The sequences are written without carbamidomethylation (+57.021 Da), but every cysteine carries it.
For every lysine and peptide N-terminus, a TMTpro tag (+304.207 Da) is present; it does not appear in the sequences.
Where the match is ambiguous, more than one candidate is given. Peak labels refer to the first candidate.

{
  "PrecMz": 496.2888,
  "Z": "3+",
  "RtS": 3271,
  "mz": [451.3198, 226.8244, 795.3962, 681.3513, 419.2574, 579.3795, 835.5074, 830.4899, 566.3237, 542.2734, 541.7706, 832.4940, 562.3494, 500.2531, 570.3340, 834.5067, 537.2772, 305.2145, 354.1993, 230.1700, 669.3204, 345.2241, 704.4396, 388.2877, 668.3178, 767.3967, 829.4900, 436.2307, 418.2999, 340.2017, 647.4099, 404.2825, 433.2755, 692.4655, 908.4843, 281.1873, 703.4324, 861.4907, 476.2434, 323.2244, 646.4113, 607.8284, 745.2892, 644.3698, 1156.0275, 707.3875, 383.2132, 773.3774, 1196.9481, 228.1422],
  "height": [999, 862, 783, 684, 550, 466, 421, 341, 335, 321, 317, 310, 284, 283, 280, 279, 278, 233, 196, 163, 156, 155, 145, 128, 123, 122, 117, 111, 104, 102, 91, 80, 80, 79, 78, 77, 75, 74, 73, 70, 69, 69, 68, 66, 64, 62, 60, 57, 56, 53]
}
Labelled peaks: 451.3198: y1 +K, 579.3795: y2 +Q, 692.4655: y3 +I, 419.2574: b1 +N, 566.3237: b2 +F, 681.3513: b3 +D, 795.3962: b4 +N, 908.4843: b5 +I, 562.3494: y2-NH3, 767.3967: a4, 305.2145: tag ion
Best candidate: NFDNIQK
Match confidence: very high
Modifications: only the fixed ones
Molecular formula: C54[13C]14H109N13[15N]4O19
Precursor mass error: +0.6 ppm
Matched intensity: 42%
Precursor neutral mass: 1485.845 Da
Residues whose order the peaks leave open: none

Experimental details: Digest: trypsin. These spectra were measured on Orbitrap Fusion Lumos.